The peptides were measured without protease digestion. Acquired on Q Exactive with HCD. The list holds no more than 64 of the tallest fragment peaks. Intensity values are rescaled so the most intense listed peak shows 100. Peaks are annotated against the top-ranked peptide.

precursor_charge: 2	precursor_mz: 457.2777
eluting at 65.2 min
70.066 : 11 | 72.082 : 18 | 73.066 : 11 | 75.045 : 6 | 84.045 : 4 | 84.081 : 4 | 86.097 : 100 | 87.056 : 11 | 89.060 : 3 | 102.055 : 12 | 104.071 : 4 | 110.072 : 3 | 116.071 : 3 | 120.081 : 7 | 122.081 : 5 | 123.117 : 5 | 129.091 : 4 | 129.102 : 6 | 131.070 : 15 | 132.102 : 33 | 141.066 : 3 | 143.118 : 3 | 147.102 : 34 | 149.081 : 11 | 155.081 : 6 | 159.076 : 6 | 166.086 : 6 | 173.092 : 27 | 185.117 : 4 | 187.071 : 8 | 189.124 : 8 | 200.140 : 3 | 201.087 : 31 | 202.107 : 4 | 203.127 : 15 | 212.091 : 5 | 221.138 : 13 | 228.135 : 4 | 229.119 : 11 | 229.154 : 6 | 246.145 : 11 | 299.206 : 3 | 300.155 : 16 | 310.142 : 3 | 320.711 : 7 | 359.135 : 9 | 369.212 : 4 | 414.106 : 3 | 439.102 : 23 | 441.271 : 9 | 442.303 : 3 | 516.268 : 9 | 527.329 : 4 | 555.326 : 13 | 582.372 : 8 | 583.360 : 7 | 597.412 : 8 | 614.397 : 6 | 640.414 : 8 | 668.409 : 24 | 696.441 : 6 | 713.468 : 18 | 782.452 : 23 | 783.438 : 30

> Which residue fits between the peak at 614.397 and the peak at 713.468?
Measured gap 99.071 versus residue mass 99.068: a match to valine (V).

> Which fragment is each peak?
72.082 [immonium V], 84.045 [immonium E-H2O], 86.097 [immonium L/I], 87.056 [immonium N], 102.055 [immonium E], 132.102 [y1], 173.092 [a2], 201.087 [b2], 228.135 [y2-H2O], 229.119 [y2-NH3], 246.145 [y2], 300.155 [b3], 441.271 [y4-NH3], 527.329 [a5], 555.326 [b5], 614.397 [y5], 640.414 [a6], 668.409 [b6], 696.441 [y6-NH3], 713.468 [y6], 782.452 [b7]

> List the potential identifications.
AEVRVINL, probability 99%

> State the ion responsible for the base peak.
m/z 86.097 is labelled immonium L/I, which refers to the immonium ion of leucine or isoleucine.